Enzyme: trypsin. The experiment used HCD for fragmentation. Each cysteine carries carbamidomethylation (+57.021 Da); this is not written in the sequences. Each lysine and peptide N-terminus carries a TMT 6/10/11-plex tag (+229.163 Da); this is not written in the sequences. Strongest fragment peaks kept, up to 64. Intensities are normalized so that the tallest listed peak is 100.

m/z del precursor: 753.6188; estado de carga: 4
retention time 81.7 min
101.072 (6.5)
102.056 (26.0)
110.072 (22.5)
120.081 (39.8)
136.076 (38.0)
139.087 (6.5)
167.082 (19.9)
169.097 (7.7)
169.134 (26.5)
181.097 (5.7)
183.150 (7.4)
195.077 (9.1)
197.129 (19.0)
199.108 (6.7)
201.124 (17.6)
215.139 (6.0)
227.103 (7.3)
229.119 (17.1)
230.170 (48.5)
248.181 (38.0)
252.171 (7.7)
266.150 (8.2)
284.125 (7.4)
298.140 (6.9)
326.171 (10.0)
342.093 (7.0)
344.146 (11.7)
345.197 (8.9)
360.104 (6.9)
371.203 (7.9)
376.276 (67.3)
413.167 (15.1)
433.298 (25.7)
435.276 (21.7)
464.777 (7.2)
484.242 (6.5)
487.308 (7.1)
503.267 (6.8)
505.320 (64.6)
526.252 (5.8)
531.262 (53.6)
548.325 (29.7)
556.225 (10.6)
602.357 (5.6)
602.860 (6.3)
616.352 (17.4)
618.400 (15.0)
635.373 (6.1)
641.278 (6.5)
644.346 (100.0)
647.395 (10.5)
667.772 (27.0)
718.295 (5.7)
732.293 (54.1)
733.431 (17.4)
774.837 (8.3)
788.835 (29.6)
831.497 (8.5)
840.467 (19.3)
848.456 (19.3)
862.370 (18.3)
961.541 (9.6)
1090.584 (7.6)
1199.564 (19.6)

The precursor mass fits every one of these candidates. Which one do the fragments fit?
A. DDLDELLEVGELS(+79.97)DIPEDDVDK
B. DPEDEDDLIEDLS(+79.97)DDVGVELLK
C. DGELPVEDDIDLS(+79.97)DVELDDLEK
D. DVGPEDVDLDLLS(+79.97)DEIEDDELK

Option C, DGELPVEDDIDLS(+79.97)DVELDDLEK. b and y ions with a match: 2 for A, 2 for B, 12 for C and 6 for D.

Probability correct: 99%
Annotation: 376.276 y1+, 505.320 y2+, 618.400 y3+, 733.431 y4+, 848.456 y5+, 961.541 y6+, 1090.584 y7+, 345.197 b1+, 531.262 b3+, 644.346 b4+, 840.467 b6+, 1199.564 b9+, 487.308 y2-H2O+, 503.267 a3+, 616.352 a4+, 326.171 internal-PVE, 342.093 internal-EDD-H2O, 344.146 internal-VED, 360.104 internal-EDD, 556.225 internal-PVEDD, 102.056 imm(E), 230.170 whole tag